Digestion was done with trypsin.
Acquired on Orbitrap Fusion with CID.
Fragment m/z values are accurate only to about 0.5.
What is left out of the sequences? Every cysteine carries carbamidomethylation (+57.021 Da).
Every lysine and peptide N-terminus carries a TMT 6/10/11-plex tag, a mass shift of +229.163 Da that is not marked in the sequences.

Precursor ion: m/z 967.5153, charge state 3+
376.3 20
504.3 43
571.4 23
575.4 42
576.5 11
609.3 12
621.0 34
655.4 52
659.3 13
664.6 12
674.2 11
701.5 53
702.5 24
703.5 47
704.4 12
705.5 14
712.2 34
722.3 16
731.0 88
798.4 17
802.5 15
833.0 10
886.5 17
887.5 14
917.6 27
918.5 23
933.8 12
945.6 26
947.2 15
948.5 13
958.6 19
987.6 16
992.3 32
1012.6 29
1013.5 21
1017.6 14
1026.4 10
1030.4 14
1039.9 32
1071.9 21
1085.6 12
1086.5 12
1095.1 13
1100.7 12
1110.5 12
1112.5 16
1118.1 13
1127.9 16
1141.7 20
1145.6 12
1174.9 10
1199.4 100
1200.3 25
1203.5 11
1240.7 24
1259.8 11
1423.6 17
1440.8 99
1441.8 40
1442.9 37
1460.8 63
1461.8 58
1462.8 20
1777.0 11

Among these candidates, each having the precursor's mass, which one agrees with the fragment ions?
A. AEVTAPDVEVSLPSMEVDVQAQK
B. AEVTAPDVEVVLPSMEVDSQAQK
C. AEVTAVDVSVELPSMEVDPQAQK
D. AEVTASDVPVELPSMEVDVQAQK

Selected: A, AEVTAPDVEVSLPSMEVDVQAQK. b and y ions matched in the spectrum: 16 for A, 10 for B, 8 for C and 12 for D.

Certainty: 99%
Peak identities:
376.3	y1
504.3	y2
571.4	b9(2+)
575.4	y3
576.5	y3 13C
621.0	b10(2+)
655.4	b11-H2O(2+)
664.6	b11(2+)
701.5	b5
702.5	b5 13C
703.5	y4
704.4	y4 13C
712.2	b12-H2O(2+)
731.0	y11(2+)
798.4	b6
802.5	y5
917.6	y6
992.3	b17(2+)
1012.6	b8
1013.5	b8 13C
1100.7	y18(2+)
1141.7	b9
1145.6	y8
1199.4	b21(2+)
1240.7	b10
1259.8	y9-NH3
1440.8	b12
1441.8	b12 13C
1460.8	y11
1461.8	y11 13C